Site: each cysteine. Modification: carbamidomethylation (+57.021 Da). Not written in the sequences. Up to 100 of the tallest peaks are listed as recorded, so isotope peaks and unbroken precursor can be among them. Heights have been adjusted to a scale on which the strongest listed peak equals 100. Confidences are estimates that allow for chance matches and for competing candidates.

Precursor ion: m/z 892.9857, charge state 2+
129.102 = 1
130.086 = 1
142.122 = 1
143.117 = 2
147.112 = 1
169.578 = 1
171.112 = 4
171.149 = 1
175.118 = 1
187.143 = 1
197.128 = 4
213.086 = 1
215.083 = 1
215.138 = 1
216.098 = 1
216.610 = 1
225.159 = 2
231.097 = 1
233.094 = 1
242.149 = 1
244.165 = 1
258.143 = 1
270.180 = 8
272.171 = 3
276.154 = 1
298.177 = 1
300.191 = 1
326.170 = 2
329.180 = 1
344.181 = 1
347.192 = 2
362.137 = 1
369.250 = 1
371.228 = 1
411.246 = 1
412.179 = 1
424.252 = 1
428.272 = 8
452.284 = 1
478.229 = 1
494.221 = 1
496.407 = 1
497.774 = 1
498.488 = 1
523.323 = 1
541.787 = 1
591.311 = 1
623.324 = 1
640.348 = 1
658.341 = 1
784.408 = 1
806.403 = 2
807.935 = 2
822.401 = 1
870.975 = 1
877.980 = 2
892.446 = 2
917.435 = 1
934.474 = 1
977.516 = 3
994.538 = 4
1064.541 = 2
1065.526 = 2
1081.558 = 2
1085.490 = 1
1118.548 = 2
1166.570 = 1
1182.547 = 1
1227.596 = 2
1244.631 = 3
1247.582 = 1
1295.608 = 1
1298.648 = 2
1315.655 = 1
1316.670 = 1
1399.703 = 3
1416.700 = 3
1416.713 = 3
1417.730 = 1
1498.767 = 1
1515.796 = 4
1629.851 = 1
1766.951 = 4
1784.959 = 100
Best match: GIVVTAYSPLGSPDRPR, probability 0.99
Monoisotopic mass: 1783.9581 Da
Error: -0.7 ppm
Explained intensity: 74%
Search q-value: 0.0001
Residues the ladder does not order: G1-I2, P9-L10, G11-S12, P13-D14
Ion assignments: y1 = 175.118, y2 = 272.171, y3 = 428.272, y5 = 640.348, y7 = 784.408, y9 = 994.538, y9(2+) = 497.774, y10 = 1081.558, y11 = 1244.631, y12 = 1315.655, y12(2+) = 658.341, y13 = 1416.713, y14 = 1515.796, y15(2+) = 807.935, b2 = 171.112, b3 = 270.180, b4 = 369.250, y3-NH3 = 411.246, y5-NH3 = 623.324, y9-NH3 = 977.516, y10-NH3 = 1064.541, y11-NH3 = 1227.596, y12-NH3 = 1298.648, y13-NH3 = 1399.703, y14-NH3 = 1498.767, b5-H2O = 452.284, b6-H2O = 523.323, a2 = 143.117, precursor = 1784.959, int LGS = 258.143, int SPL = 298.177, int VVT = 300.191, int VVTA = 371.228, y12 M+1 = 1316.670

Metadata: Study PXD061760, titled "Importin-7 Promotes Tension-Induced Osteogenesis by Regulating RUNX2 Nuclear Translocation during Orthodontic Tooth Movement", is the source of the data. The biological source of the sample is Rattus norvegicus. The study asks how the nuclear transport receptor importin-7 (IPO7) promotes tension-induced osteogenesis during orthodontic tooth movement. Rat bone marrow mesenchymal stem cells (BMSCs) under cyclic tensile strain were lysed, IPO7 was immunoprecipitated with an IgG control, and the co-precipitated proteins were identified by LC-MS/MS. The sample: material: bone marrow mesenchymal stem cells (lysate); pull-down: anti-IPO7 antibody; extract: immunoprecipitate. The digestion used trypsin. The measurements were made on Q Exactive. Fragments with a clear isotope pattern were recalculated as singly charged ions.